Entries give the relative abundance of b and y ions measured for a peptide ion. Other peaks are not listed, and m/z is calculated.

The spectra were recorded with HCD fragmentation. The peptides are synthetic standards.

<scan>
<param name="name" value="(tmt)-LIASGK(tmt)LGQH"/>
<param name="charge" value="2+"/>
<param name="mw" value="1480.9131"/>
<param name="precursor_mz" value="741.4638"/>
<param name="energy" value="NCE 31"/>
<ms2>
  <p peak_mz="156.077" I="69" label="y1"/>
  <p peak_mz="284.135" I="1" label="y2"/>
  <p peak_mz="341.157" I="7" label="y3"/>
  <p peak_mz="343.254" I="59" label="b1"/>
  <p peak_mz="454.241" I="7" label="y4"/>
  <p peak_mz="456.338" I="39" label="b2"/>
  <p peak_mz="478.280" I="2" label="y7 2+"/>
  <p peak_mz="513.798" I="4" label="y8 2+"/>
  <p peak_mz="514.847" I="8" label="b6 2+"/>
  <p peak_mz="527.375" I="21" label="b3"/>
  <p peak_mz="570.340" I="6" label="y9 2+"/>
  <p peak_mz="571.389" I="18" label="b7 2+"/>
  <p peak_mz="599.900" I="21" label="b8 2+"/>
  <p peak_mz="614.407" I="11" label="b4"/>
  <p peak_mz="663.929" I="100" label="b9 2+"/>
  <p peak_mz="671.429" I="2" label="b5"/>
  <p peak_mz="811.499" I="3" label="y5"/>
  <p peak_mz="868.520" I="12" label="y6"/>
  <p peak_mz="955.552" I="18" label="y7"/>
  <p peak_mz="1026.589" I="28" label="y8"/>
  <p peak_mz="1028.687" I="5" label="b6"/>
  <p peak_mz="1139.673" I="25" label="y9"/>
  <p peak_mz="1141.771" I="4" label="b7"/>
</ms2>
</scan>

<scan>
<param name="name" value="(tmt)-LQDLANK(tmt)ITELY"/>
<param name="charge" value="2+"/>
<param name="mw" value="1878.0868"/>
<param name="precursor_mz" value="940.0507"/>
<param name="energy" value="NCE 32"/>
<ms2>
  <p peak_mz="295.165" I="1" label="y2"/>
  <p peak_mz="343.254" I="18" label="b1"/>
  <p peak_mz="471.313" I="8" label="b2"/>
  <p peak_mz="586.340" I="40" label="b3"/>
  <p peak_mz="621.385" I="27" label="b7 2+"/>
  <p peak_mz="677.927" I="34" label="b8 2+"/>
  <p peak_mz="699.424" I="9" label="b4"/>
  <p peak_mz="728.450" I="24" label="b9 2+"/>
  <p peak_mz="770.461" I="9" label="b5"/>
  <p peak_mz="792.972" I="100" label="b10 2+"/>
  <p peak_mz="849.514" I="76" label="b11 2+"/>
  <p peak_mz="884.504" I="6" label="b6"/>
  <p peak_mz="995.597" I="6" label="y6"/>
  <p peak_mz="1109.640" I="7" label="y7"/>
  <p peak_mz="1180.677" I="10" label="y8"/>
  <p peak_mz="1241.762" I="3" label="b7"/>
  <p peak_mz="1293.762" I="23" label="y9"/>
  <p peak_mz="1354.846" I="2" label="b8"/>
  <p peak_mz="1408.788" I="7" label="y10"/>
  <p peak_mz="1536.847" I="10" label="y11"/>
</ms2>
</scan>

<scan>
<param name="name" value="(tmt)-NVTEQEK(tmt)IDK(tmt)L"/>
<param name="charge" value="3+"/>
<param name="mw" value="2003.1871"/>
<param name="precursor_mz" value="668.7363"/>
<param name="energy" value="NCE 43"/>
<ms2>
  <p peak_mz="132.102" I="3" label="y1"/>
  <p peak_mz="344.213" I="100" label="b1"/>
  <p peak_mz="443.282" I="47" label="b2"/>
  <p peak_mz="489.360" I="100" label="y2"/>
  <p peak_mz="537.868" I="13" label="y5 2+"/>
  <p peak_mz="544.329" I="29" label="b3"/>
  <p peak_mz="602.389" I="6" label="y6 2+"/>
  <p peak_mz="604.387" I="36" label="y3"/>
  <p peak_mz="644.369" I="15" label="b7 2+"/>
  <p peak_mz="666.419" I="7" label="y7 2+"/>
  <p peak_mz="673.372" I="29" label="b4"/>
  <p peak_mz="700.911" I="4" label="b8 2+"/>
  <p peak_mz="717.471" I="14" label="y4"/>
  <p peak_mz="758.425" I="21" label="b9 2+"/>
  <p peak_mz="781.464" I="12" label="y9 2+"/>
  <p peak_mz="801.430" I="20" label="b5"/>
  <p peak_mz="830.998" I="4" label="y10 2+"/>
  <p peak_mz="930.473" I="20" label="b6"/>
</ms2>
</scan>

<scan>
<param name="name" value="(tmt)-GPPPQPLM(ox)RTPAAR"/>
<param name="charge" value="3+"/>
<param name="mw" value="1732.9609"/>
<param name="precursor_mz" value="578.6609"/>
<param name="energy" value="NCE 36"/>
<ms2>
  <p peak_mz="175.119" I="100" label="y1"/>
  <p peak_mz="287.192" I="100" label="b1"/>
  <p peak_mz="336.201" I="12" label="y6 2+"/>
  <p peak_mz="384.244" I="100" label="b2"/>
  <p peak_mz="414.246" I="50" label="y4"/>
  <p peak_mz="515.294" I="25" label="y5"/>
  <p peak_mz="578.350" I="12" label="b4"/>
  <p peak_mz="706.409" I="88" label="b5"/>
</ms2>
</scan>

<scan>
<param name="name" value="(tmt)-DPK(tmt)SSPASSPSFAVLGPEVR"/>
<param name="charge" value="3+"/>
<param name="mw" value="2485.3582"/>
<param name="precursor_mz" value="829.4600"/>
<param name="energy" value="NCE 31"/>
<ms2>
  <p peak_mz="175.119" I="16" label="y1"/>
  <p peak_mz="274.187" I="37" label="y2"/>
  <p peak_mz="345.197" I="70" label="b1"/>
  <p peak_mz="443.774" I="12" label="b4 2+"/>
  <p peak_mz="487.290" I="48" label="b5 2+"/>
  <p peak_mz="500.283" I="11" label="y4"/>
  <p peak_mz="557.304" I="45" label="y5"/>
  <p peak_mz="571.335" I="41" label="b7 2+"/>
  <p peak_mz="586.327" I="10" label="y11 2+"/>
  <p peak_mz="658.367" I="81" label="b9 2+"/>
  <p peak_mz="670.388" I="32" label="y6"/>
  <p peak_mz="750.409" I="22" label="b11 2+"/>
  <p peak_mz="757.404" I="6" label="y15 2+"/>
  <p peak_mz="769.457" I="29" label="y7"/>
  <p peak_mz="823.943" I="20" label="b12 2+"/>
  <p peak_mz="840.494" I="24" label="y8"/>
  <p peak_mz="859.462" I="59" label="b13 2+"/>
  <p peak_mz="886.540" I="3" label="b4"/>
  <p peak_mz="908.996" I="54" label="b14 2+"/>
  <p peak_mz="965.538" I="27" label="b15 2+"/>
  <p peak_mz="973.572" I="8" label="b5"/>
  <p peak_mz="987.562" I="15" label="y9"/>
  <p peak_mz="994.049" I="17" label="b16 2+"/>
  <p peak_mz="1071.591" I="100" label="y19 2+"/>
  <p peak_mz="1074.594" I="12" label="y10"/>
  <p peak_mz="1107.096" I="17" label="b18 2+"/>
  <p peak_mz="1141.662" I="4" label="b7"/>
  <p peak_mz="1156.631" I="9" label="b19 2+"/>
  <p peak_mz="1171.647" I="71" label="y11"/>
  <p peak_mz="1258.679" I="16" label="y12"/>
  <p peak_mz="1315.726" I="14" label="b9"/>
  <p peak_mz="1345.711" I="20" label="y13"/>
  <p peak_mz="1416.748" I="6" label="y14"/>
  <p peak_mz="1513.801" I="25" label="y15"/>
  <p peak_mz="1600.833" I="4" label="y16"/>
  <p peak_mz="1687.865" I="3" label="y17"/>
</ms2>
</scan>

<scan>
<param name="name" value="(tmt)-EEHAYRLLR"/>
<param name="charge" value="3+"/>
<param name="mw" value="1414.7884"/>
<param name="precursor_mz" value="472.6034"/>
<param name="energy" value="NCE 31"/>
<ms2>
  <p peak_mz="175.119" I="71" label="y1"/>
  <p peak_mz="288.203" I="7" label="y2"/>
  <p peak_mz="313.161" I="69" label="b3 2+"/>
  <p peak_mz="348.679" I="25" label="b4 2+"/>
  <p peak_mz="359.213" I="17" label="b1"/>
  <p peak_mz="360.729" I="4" label="y5 2+"/>
  <p peak_mz="396.248" I="9" label="y6 2+"/>
  <p peak_mz="401.287" I="15" label="y3"/>
  <p peak_mz="464.777" I="100" label="y7 2+"/>
  <p peak_mz="488.255" I="78" label="b2"/>
  <p peak_mz="508.262" I="24" label="b6 2+"/>
  <p peak_mz="529.299" I="26" label="y8 2+"/>
  <p peak_mz="564.804" I="21" label="b7 2+"/>
  <p peak_mz="621.346" I="52" label="b8 2+"/>
  <p peak_mz="625.314" I="17" label="b3"/>
  <p peak_mz="696.351" I="6" label="b4"/>
  <p peak_mz="720.452" I="2" label="y5"/>
  <p peak_mz="791.489" I="4" label="y6"/>
</ms2>
</scan>

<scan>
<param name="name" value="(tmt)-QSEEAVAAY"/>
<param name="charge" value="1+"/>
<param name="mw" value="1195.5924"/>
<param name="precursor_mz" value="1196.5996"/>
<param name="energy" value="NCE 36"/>
<ms2>
  <p peak_mz="358.229" I="28" label="b1"/>
  <p peak_mz="445.261" I="13" label="b2"/>
  <p peak_mz="574.303" I="34" label="b3"/>
  <p peak_mz="703.346" I="100" label="b4"/>
  <p peak_mz="774.383" I="89" label="b5"/>
  <p peak_mz="873.452" I="43" label="b6"/>
  <p peak_mz="944.489" I="23" label="b7"/>
  <p peak_mz="1015.526" I="5" label="b8"/>
</ms2>
</scan>

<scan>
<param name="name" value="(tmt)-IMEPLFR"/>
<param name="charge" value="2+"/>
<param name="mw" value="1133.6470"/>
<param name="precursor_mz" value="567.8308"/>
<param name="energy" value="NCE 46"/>
<ms2>
  <p peak_mz="175.119" I="80" label="y1"/>
  <p peak_mz="322.187" I="12" label="y2"/>
  <p peak_mz="343.254" I="60" label="b1"/>
  <p peak_mz="435.271" I="4" label="y3"/>
  <p peak_mz="474.295" I="56" label="b2"/>
  <p peak_mz="532.324" I="68" label="y4"/>
  <p peak_mz="603.337" I="100" label="b3"/>
  <p peak_mz="661.367" I="4" label="y5"/>
  <p peak_mz="700.390" I="19" label="b4"/>
  <p peak_mz="792.407" I="11" label="y6"/>
  <p peak_mz="813.474" I="7" label="b5"/>
</ms2>
</scan>

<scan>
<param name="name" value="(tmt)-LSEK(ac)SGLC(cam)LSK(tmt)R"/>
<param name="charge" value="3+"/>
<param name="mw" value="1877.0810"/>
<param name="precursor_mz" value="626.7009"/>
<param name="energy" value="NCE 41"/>
<ms2>
  <p peak_mz="175.119" I="99" label="y1"/>
  <p peak_mz="266.692" I="8" label="y2 2+"/>
  <p peak_mz="310.208" I="7" label="y3 2+"/>
  <p peak_mz="343.254" I="73" label="b1"/>
  <p peak_mz="365.221" I="7" label="b4 2+"/>
  <p peak_mz="366.750" I="11" label="y4 2+"/>
  <p peak_mz="408.737" I="9" label="b5 2+"/>
  <p peak_mz="430.286" I="33" label="b2"/>
  <p peak_mz="446.765" I="12" label="y5 2+"/>
  <p peak_mz="531.818" I="17" label="y7 2+"/>
  <p peak_mz="559.329" I="55" label="b3"/>
  <p peak_mz="575.334" I="22" label="y8 2+"/>
  <p peak_mz="619.409" I="16" label="y3"/>
  <p peak_mz="660.387" I="39" label="y9 2+"/>
  <p peak_mz="724.908" I="22" label="y10 2+"/>
  <p peak_mz="729.434" I="47" label="b4"/>
  <p peak_mz="732.493" I="19" label="y4"/>
  <p peak_mz="768.424" I="83" label="y11 2+"/>
  <p peak_mz="816.466" I="44" label="b5"/>
  <p peak_mz="852.492" I="49" label="b11 2+"/>
  <p peak_mz="873.488" I="100" label="b6"/>
  <p peak_mz="892.524" I="26" label="y5"/>
  <p peak_mz="986.572" I="33" label="b7"/>
  <p peak_mz="1005.608" I="13" label="y6"/>
  <p peak_mz="1062.629" I="30" label="y7"/>
  <p peak_mz="1146.603" I="11" label="b8"/>
  <p peak_mz="1149.661" I="46" label="y8"/>
  <p peak_mz="1319.767" I="10" label="y9"/>
  <p peak_mz="1535.841" I="9" label="y11"/>
</ms2>
</scan>

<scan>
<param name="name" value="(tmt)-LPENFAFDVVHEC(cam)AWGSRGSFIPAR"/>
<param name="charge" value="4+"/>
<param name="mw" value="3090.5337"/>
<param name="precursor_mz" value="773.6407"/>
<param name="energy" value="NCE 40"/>
<ms2>
  <p peak_mz="175.119" I="46" label="y1"/>
  <p peak_mz="246.156" I="2" label="y2"/>
  <p peak_mz="343.209" I="20" label="y3"/>
  <p peak_mz="343.254" I="54" label="b1"/>
  <p peak_mz="440.307" I="2" label="b2"/>
  <p peak_mz="452.262" I="2" label="y8 2+"/>
  <p peak_mz="456.293" I="4" label="y4"/>
  <p peak_mz="495.778" I="2" label="y9 2+"/>
  <p peak_mz="524.288" I="4" label="y10 2+"/>
  <p peak_mz="569.350" I="25" label="b3"/>
  <p peak_mz="577.611" I="15" label="y15 3+"/>
  <p peak_mz="603.361" I="3" label="y5"/>
  <p peak_mz="617.328" I="5" label="y11 2+"/>
  <p peak_mz="652.847" I="5" label="y12 2+"/>
  <p peak_mz="683.393" I="100" label="b4"/>
  <p peak_mz="690.393" I="3" label="y6"/>
  <p peak_mz="732.862" I="26" label="y13 2+"/>
  <p peak_mz="747.415" I="13" label="y7"/>
  <p peak_mz="797.383" I="40" label="y14 2+"/>
  <p peak_mz="830.461" I="30" label="b5"/>
  <p peak_mz="865.913" I="44" label="y15 2+"/>
  <p peak_mz="901.498" I="30" label="b6"/>
  <p peak_mz="915.447" I="23" label="y16 2+"/>
  <p peak_mz="964.981" I="16" label="y17 2+"/>
  <p peak_mz="1022.495" I="13" label="y18 2+"/>
  <p peak_mz="1022.993" I="18" label="b15 2+"/>
  <p peak_mz="1048.567" I="5" label="b7"/>
  <p peak_mz="1096.029" I="11" label="y19 2+"/>
  <p peak_mz="1131.547" I="7" label="y20 2+"/>
  <p peak_mz="1163.593" I="37" label="b8"/>
  <p peak_mz="1233.649" I="3" label="y11"/>
  <p peak_mz="1262.662" I="9" label="b9"/>
</ms2>
</scan>

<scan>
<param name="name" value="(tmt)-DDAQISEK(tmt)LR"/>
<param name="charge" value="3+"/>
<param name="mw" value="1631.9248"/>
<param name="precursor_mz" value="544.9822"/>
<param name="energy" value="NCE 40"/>
<ms2>
  <p peak_mz="175.119" I="100" label="y1"/>
  <p peak_mz="288.203" I="10" label="y2"/>
  <p peak_mz="323.234" I="13" label="y3 2+"/>
  <p peak_mz="345.197" I="24" label="b1"/>
  <p peak_mz="431.271" I="3" label="y5 2+"/>
  <p peak_mz="460.224" I="85" label="b2"/>
  <p peak_mz="487.813" I="9" label="y6 2+"/>
  <p peak_mz="531.261" I="52" label="b3"/>
  <p peak_mz="551.843" I="4" label="y7 2+"/>
  <p peak_mz="587.361" I="31" label="y8 2+"/>
  <p peak_mz="644.875" I="15" label="y9 2+"/>
  <p peak_mz="659.320" I="70" label="b4"/>
  <p peak_mz="673.372" I="16" label="b8 2+"/>
  <p peak_mz="772.404" I="13" label="b5"/>
  <p peak_mz="774.503" I="4" label="y4"/>
  <p peak_mz="859.436" I="9" label="b6"/>
  <p peak_mz="861.536" I="19" label="y5"/>
  <p peak_mz="974.620" I="12" label="y6"/>
  <p peak_mz="988.478" I="10" label="b7"/>
</ms2>
</scan>

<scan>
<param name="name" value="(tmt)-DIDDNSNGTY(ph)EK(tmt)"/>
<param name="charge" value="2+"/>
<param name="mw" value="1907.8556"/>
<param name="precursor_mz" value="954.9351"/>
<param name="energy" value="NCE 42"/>
<ms2>
  <p peak_mz="345.197" I="100" label="b1"/>
  <p peak_mz="376.276" I="43" label="y1"/>
  <p peak_mz="458.281" I="17" label="b2"/>
  <p peak_mz="505.318" I="16" label="y2"/>
  <p peak_mz="573.308" I="42" label="b3"/>
  <p peak_mz="688.335" I="52" label="b4"/>
  <p peak_mz="748.348" I="7" label="y3"/>
  <p peak_mz="802.378" I="11" label="b5"/>
  <p peak_mz="849.396" I="3" label="y4"/>
  <p peak_mz="889.410" I="7" label="b6"/>
  <p peak_mz="906.417" I="14" label="y5"/>
  <p peak_mz="1003.453" I="8" label="b7"/>
  <p peak_mz="1020.460" I="2" label="y6"/>
  <p peak_mz="1060.474" I="5" label="b8"/>
  <p peak_mz="1107.492" I="3" label="y7"/>
  <p peak_mz="1161.522" I="4" label="b9"/>
  <p peak_mz="1221.535" I="2" label="y8"/>
</ms2>
</scan>

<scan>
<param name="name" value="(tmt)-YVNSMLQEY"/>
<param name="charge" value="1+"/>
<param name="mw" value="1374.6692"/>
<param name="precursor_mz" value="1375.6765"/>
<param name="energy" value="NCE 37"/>
<ms2>
  <p peak_mz="182.081" I="4" label="y1"/>
  <p peak_mz="393.234" I="100" label="b1"/>
  <p peak_mz="492.302" I="50" label="b2"/>
  <p peak_mz="606.345" I="72" label="b3"/>
  <p peak_mz="693.377" I="100" label="b4"/>
  <p peak_mz="824.417" I="51" label="b5"/>
  <p peak_mz="937.501" I="21" label="b6"/>
  <p peak_mz="1065.560" I="9" label="b7"/>
  <p peak_mz="1194.603" I="2" label="b8"/>
</ms2>
</scan>